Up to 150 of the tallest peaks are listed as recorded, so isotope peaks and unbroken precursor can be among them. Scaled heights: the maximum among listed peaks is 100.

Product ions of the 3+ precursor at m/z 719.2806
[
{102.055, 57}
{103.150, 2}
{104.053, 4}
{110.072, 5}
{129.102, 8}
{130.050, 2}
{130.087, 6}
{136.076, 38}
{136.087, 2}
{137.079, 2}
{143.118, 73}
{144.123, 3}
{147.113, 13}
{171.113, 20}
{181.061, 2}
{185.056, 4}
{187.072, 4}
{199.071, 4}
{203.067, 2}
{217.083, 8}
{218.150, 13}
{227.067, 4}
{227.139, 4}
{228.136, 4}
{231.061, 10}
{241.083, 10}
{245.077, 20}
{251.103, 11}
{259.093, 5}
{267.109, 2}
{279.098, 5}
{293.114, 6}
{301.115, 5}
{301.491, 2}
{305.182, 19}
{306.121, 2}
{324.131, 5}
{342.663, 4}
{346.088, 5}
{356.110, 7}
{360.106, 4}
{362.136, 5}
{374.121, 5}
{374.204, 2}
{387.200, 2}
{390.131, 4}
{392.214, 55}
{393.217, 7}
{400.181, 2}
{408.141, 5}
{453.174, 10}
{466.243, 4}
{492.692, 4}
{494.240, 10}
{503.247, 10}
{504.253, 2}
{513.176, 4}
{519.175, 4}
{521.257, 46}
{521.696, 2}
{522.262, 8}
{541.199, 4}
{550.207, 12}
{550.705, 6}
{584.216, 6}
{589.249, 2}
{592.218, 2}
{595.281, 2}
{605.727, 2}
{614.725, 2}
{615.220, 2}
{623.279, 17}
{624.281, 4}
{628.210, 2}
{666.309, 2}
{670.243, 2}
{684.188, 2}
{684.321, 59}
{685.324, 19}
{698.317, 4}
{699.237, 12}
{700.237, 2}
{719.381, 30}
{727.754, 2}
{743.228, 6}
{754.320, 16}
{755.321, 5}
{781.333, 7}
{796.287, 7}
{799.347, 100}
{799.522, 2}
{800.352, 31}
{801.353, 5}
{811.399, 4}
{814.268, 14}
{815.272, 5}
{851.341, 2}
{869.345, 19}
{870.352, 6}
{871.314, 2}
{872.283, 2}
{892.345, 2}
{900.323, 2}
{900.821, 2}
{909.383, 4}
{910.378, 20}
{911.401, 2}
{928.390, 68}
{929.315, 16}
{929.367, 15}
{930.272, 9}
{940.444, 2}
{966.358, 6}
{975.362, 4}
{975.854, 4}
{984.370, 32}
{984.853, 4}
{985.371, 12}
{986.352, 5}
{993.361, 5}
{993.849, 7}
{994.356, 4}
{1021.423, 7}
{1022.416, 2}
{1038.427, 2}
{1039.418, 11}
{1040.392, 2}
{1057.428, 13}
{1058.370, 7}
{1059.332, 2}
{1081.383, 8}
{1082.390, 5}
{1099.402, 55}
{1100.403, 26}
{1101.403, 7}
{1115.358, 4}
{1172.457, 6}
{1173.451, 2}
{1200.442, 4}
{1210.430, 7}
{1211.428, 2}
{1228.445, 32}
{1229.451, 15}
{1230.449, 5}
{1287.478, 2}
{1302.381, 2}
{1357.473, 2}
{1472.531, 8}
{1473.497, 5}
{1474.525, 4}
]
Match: GLGEHEMDDDEEDYESSAK
Estimated probability: 0.99
Lower-ranked matches: -
PTMs: none
Molecular formula: C86H126N22O41S
Calculated monoisotopic mass: 2154.8172 Da
Mass error: +1.3 ppm
Explained intensity: 82%
Backbone bonds with an ion: 16 of 18
Organism: Gallus gallus
Neutral mass: 2154.820 Da
Order not fixed by the main ion series: G1-L2, E4-H5
What each peak is:
ion	m/z
imm E	102.055
imm M	104.053
imm H	110.072
y1-H2O	129.102
y1-NH3	130.087
imm Y	136.076
imm Y isotope	137.079
a2	143.118
a2 isotope	144.123
y1	147.113
b2	171.113
int(GE)	187.072
int(ES-H2O)	199.071
int(DD-CO)	203.067
int(ES)	217.083
y2	218.150
int(DE-H2O)	227.067
b3	228.136
int(DD)	231.061
int(EE-H2O)	241.083
int(DE)	245.077
int(DY-CO)	251.103
int(EE)	259.093
int(EH)	267.109
int(DY)	279.098
int(YE)	293.114
y3	305.182
int(GEH-H2O)	306.121
int(GEH)	324.131
y6++	342.663
int(DDD)	346.088
int(DEE-H2O)	356.110
int(DDE)	360.106
int(DEE)	374.121
y4-H2O	374.204
int(EDY-H2O)	390.131
y4	392.214
y4 isotope	393.217
y7++	400.181
int(EDY)	408.141
int(GEHE)	453.174
a5	466.243
b9++	492.692
b5	494.240
y5-H2O	503.247
y5-H2O isotope	504.253
int(HEMD)	513.176
y5	521.257
y5 isotope	522.262
b10-H2O++	541.199
b10++	550.207
b10++ isotope	550.705
a6	595.281
b11++	614.725
b6	623.279
b6 isotope	624.281
y6-H2O	666.309
b12-H2O++	670.243
y6	684.321
y6 isotope	685.324
b13-H2O++	727.754
b7	754.320
b7 isotope	755.321
y7-H2O	781.333
y7	799.347
y7 isotope	800.352
y7 2nd isotope	801.353
b8-H2O	851.341
b8	869.345
b8 isotope	870.352
y8-H2O	910.378
y8	928.390
b9-H2O	966.358
b9	984.370
y17-NH3++	984.853
b9 isotope	985.371
y17++	993.361
y9-H2O	1039.418
y9	1057.428
b10-H2O	1081.383
b10-H2O isotope	1082.390
b10	1099.402
b10 isotope	1100.403
b10 2nd isotope	1101.403
y10	1172.457
y10 isotope	1173.451
a11	1200.442
b11-H2O	1210.430
b11-H2O isotope	1211.428
b11	1228.445
b11 isotope	1229.451
b11 2nd isotope	1230.449
y11	1287.478

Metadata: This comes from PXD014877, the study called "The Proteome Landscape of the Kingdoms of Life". The sample: organism: Gallus gallus; fraction: high-pH fraction 7. The peptides come from proteins digested with trypsin. Mass spectrometer Q Exactive, fragmentation HCD.